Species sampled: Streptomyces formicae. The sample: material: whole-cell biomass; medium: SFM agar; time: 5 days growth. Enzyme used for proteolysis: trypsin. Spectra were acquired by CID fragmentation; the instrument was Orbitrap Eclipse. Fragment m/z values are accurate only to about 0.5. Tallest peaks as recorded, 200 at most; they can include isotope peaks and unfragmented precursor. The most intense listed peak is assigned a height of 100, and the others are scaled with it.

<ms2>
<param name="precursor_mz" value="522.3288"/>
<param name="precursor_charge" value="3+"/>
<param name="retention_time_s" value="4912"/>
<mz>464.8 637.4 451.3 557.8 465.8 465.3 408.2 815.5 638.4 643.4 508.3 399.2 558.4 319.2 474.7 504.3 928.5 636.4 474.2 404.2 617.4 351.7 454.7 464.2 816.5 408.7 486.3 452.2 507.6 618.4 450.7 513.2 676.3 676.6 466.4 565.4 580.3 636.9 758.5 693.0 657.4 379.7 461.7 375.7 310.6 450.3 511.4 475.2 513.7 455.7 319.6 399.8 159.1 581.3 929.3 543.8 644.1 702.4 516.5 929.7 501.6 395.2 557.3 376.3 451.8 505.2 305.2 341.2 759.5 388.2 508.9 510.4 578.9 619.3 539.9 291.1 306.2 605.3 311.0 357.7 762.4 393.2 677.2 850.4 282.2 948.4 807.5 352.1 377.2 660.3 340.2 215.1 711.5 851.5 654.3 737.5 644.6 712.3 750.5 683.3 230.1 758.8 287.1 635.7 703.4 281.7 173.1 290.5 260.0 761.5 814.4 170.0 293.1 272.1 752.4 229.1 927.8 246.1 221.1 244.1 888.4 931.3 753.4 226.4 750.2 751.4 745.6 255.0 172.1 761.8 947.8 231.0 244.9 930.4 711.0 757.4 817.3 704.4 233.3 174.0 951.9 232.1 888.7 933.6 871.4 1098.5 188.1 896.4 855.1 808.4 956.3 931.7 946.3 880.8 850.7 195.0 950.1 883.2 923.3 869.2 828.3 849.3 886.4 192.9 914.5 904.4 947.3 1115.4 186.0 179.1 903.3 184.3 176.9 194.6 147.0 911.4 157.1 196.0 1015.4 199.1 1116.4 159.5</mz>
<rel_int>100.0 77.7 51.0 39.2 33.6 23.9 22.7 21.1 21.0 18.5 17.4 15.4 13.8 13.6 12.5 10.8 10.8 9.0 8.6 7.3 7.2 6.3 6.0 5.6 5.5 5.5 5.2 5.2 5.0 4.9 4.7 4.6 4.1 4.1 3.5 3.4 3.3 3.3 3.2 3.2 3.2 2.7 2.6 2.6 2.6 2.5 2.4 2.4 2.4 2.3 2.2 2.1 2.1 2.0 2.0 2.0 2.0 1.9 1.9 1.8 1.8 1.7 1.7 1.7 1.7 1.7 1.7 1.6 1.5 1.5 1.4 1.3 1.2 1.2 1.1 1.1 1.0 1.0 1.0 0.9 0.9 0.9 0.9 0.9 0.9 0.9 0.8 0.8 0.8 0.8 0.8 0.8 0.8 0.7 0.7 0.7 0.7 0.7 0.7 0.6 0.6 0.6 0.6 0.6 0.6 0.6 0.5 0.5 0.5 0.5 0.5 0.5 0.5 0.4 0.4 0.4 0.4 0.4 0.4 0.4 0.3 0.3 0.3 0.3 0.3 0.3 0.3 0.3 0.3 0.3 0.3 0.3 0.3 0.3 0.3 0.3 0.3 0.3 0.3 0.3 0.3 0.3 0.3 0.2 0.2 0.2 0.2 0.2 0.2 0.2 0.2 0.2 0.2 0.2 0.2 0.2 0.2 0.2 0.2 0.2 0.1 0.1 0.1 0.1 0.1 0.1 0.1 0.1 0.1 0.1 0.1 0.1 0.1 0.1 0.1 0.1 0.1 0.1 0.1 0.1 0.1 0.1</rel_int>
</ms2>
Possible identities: {"(tmtpro)-VPGVTGIWK(tmtpro)": "99%"}
Modified residues: a TMTpro tag on the N-terminus and a TMTpro tag on K9
Formula: C62[13C]14H123N13[15N]4O17
Calculated monoisotopic mass: 1563.9634 Da
Error: +0.8 ppm
Intensity explained: 58%
Cleavages seen: 6 of 8
Precursor neutral mass: 1563.965 Da
Residues the ladder does not order: V1-G3
Ion assignments: b7++ at 464.8, y2 at 637.4, y1 at 451.3, b8++ at 557.8, b6++ at 408.2, b6 at 815.5, y2 isotope at 638.4, b6-H2O++ at 399.2, b3 at 558.4, y2++ at 319.2, y6++ at 504.3, b7 at 928.5, y5++ at 454.7, b6 isotope at 816.5, b5 at 758.5, b4 at 657.4, b5++ at 379.7, y3++ at 375.7, imm W at 159.1